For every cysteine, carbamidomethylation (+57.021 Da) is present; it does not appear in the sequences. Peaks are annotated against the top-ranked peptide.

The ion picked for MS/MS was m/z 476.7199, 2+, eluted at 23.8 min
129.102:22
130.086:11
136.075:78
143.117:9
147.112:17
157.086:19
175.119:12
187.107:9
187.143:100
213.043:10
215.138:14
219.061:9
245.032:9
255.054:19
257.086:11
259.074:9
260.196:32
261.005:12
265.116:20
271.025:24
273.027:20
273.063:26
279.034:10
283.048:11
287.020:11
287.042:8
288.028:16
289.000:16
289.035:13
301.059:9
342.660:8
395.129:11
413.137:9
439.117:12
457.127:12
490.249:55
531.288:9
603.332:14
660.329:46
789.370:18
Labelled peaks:
imm. Y	136.075
y6	660.329
a2	265.116
y7	789.370
y1	175.119
y5	531.288
Peptide: YEETTGPR
Match probability: 98%
PTMs: none
Calculated monoisotopic mass: 951.4298 Da
Backbone bonds with an ion: 4 of 7
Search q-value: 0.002
Protein match: Zinc finger and SCAN domain-containing protein 26 (ZSCAN26, Q16670)
Species: Homo sapiens

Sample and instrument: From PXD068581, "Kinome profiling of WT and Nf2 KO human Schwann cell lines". Sample source (organism): Homo sapiens. Sample details: strain: hTERT ipn02.3 2lambda Schwann cell line; material: cultured Schwann cells; genotype: NF2 knockout; clone: NF2 knockout clone 3; medium: DMEM with 10% fetal bovine serum; extract: multiplexed kinase inhibitor bead (MIB) enrichment. Proteins were cut into peptides with trypsin. The spectra come from Q Exactive HF, and fragmentation was by HCD.